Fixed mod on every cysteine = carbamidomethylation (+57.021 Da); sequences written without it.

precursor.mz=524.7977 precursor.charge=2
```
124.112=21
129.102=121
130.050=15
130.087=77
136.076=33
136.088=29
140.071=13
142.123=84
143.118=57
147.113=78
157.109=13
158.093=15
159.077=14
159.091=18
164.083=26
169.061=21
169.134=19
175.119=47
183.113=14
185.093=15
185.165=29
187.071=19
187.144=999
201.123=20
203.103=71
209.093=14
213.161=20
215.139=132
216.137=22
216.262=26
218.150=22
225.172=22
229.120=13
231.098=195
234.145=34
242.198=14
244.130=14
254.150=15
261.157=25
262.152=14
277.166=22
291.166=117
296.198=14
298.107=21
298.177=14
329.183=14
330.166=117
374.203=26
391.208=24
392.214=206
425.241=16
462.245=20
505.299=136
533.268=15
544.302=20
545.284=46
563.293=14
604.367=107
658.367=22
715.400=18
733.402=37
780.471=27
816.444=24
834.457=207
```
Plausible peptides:
- TITEVLTGSK (99%)
Molecular formula: C45H81N11O17; Monoisotopic mass: 1047.5812 Da; Share of listed intensity explained: 75%; Cleavages seen: 7 of 9; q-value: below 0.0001; Protein's organism: Proteus mirabilis
Ions assigned:
y1-H2O 129.102
y1-NH3 130.087
y1 147.113
int TG 159.077
int VL-CO 185.165
a2 187.144
int EV-CO 201.123
int TE-CO 203.103
int VL 213.161
b2 215.139
y2-H2O 216.137
int EV 229.120
int TE 231.098
y2 234.145
y3 291.166
b3-H2O 298.177
int TEV 330.166
y4-H2O 374.203
y4 392.214
y5 505.299
b5 544.302
y6 604.367
y7-H2O 715.400
y8-H2O 816.444
y8 834.457

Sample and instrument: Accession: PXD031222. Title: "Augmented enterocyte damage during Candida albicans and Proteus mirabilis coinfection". Species listed for the study: Candida albicans and Proteus mirabilis HI4320. Sample conditions: strain: HI4320; medium: KBM cell culture medium; treatment: none (unconditioned medium); time: 5 h. Proteins were digested with trypsin. Recorded on Q Exactive HF.